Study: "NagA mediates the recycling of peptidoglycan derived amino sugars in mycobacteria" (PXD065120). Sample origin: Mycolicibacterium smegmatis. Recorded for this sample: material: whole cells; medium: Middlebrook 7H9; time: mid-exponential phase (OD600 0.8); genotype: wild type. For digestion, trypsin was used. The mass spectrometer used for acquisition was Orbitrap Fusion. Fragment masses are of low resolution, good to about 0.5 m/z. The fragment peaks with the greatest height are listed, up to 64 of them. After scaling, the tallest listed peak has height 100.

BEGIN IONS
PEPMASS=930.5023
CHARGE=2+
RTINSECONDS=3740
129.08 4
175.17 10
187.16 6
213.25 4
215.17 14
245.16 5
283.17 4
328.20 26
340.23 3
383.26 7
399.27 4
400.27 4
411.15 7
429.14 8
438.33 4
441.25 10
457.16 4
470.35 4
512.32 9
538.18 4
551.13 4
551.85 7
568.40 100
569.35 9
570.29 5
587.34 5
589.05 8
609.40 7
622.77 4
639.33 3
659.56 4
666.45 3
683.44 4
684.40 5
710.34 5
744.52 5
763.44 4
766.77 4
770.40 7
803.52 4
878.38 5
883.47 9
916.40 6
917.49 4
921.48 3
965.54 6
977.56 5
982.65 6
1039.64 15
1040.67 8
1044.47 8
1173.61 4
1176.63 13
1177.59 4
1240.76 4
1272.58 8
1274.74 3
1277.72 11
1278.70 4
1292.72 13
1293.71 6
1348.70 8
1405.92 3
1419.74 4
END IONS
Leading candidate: DVIIAATHGVLSDPAPQR
Probability correct: 99%
PTMs: none
Chemical formula: C81H134N24O26
Calculated monoisotopic mass: 1858.9901 Da
Measured neutral mass: 1858.990 Da
Order not fixed by the main ion series: D1-V2, P14-A15, P16-Q17
Peak annotations: y1 (175.17) | a2 (187.16) | b2 (215.17) | b3 (328.20) | y3-NH3 (383.26) | y3 (400.27) | b4 (441.25) | b5 (512.32) | y5 (568.40) | y5 13C (569.35) | y12(2+) (639.33) | b7-H2O (666.45) | y6 (683.44) | b7 (684.40) | y7 (770.40) | b8-H2O (803.52) | b9 (878.38) | y8 (883.47) | precursor-H2O(2+) (921.48) | y9-NH3 (965.54) | b10 (977.56) | y9 (982.65) | y10 (1039.64) | y10 13C (1040.67) | y11 (1176.63) | b13-H2O (1274.74) | y12 (1277.72) | y12 13C (1278.70) | b13 (1292.72) | b13 13C (1293.71) | y13 (1348.70) | y14 (1419.74)